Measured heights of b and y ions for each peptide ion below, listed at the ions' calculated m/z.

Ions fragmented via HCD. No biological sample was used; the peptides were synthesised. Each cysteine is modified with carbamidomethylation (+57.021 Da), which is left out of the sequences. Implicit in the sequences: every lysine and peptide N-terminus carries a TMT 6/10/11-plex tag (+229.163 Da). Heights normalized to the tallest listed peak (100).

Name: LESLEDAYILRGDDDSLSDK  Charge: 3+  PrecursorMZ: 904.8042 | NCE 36
343.254	27	b1
376.276	100	y1
472.297	33	b2
491.303	10	y2
559.329	16	b3
578.335	21	y3
668.831	3	y10(2+)
672.413	16	b4
691.419	10	y4
725.373	3	y11(2+)
766.930	15	b11(2+)
778.451	61	y5
781.915	3	y12(2+)
801.456	16	b5
852.954	30	b13(2+)
893.478	42	y6
898.965	79	y14(2+)
910.467	67	b14(2+)
916.482	84	b6
956.479	15	y15(2+)
967.981	79	b15(2+)
987.520	39	b7
1008.505	22	y7
1011.497	4	b16(2+)
1021.000	9	y16(2+)
1068.039	3	b17(2+)
1077.542	7	y17(2+)
1111.555	6	b18(2+)
1121.058	19	y18(2+)
1123.532	7	y8
1150.583	34	b8
1169.068	55	b19(2+)
1180.553	31	y9
1185.579	28	y19(2+)
1263.667	16	b9
1376.751	4	b10
1819.927	1	b14

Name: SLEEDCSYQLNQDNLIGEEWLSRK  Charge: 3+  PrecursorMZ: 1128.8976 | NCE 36
317.202	26	b1
376.276	44	y1
430.286	22	b2
459.790	22	y5(2+)
524.311	19	y6(2+)
559.329	37	b3
588.832	7	y7(2+)
617.343	22	y8(2+)
619.409	15	y3
673.885	19	y9(2+)
688.371	33	b4
730.427	22	y10(2+)
732.493	7	y4
787.449	100	y11(2+)
803.398	74	b5
908.991	11	y13(2+)
918.572	26	y5
963.429	33	b6
966.013	26	y14(2+)
1047.615	22	y6
1050.461	67	b7
1086.584	15	y16(2+)
1168.116	7	y17(2+)
1176.657	11	y7
1211.632	11	y18(2+)
1213.524	52	b8
1233.679	96	y8
1291.647	19	y19(2+)
1341.583	59	b9
1346.763	44	y9
1454.667	26	b10
1459.847	11	y10
1573.890	15	y11

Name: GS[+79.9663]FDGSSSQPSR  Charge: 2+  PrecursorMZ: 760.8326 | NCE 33
175.119	26	y1
262.151	2	y2
287.192	19	b1
359.204	45	y3
454.190	21	b2
487.262	8	y4
574.294	9	y5
601.258	2	b3
661.326	10	y6
716.285	48	b4
748.358	7	y7
773.307	4	b5
805.380	100	y8
860.339	2	b6
920.407	10	y9
1067.475	24	y10
1162.462	4	b9

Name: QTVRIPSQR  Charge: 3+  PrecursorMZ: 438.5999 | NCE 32
175.119	51	y1
244.135	13	y4(2+)
303.178	2	y2
357.727	53	b4(2+)
358.229	25	b1
390.210	10	y3
414.269	15	b5(2+)
428.262	8	y7(2+)
459.276	32	b2
462.795	5	b6(2+)
478.785	6	y8(2+)
487.262	100	y4
506.311	28	b7(2+)
558.345	15	b3
570.340	34	b8(2+)
600.346	33	y5

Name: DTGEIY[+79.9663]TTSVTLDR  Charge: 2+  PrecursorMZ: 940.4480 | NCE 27
175.119	74	y1
290.146	9	y2
345.197	41	b1
403.230	6	y3
446.245	14	b2
503.266	7	b3
504.278	19	y4
603.346	4	y5
632.309	17	b4
690.378	5	y6
745.393	8	b5
791.426	2	y7
892.473	100	y8
988.423	5	b6
1135.503	2	y9
1248.587	3	y10
1377.630	2	y11
1535.699	2	y13
1705.777	2	b13

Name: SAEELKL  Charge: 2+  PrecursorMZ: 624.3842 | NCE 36
132.102	21	y1
317.202	53	b1
388.239	30	b2
489.360	57	y2
517.282	57	b3
558.837	100	b6(2+)
602.444	48	y3
646.325	86	b4
731.486	24	y4
759.409	52	b5
860.529	21	y5
931.566	45	y6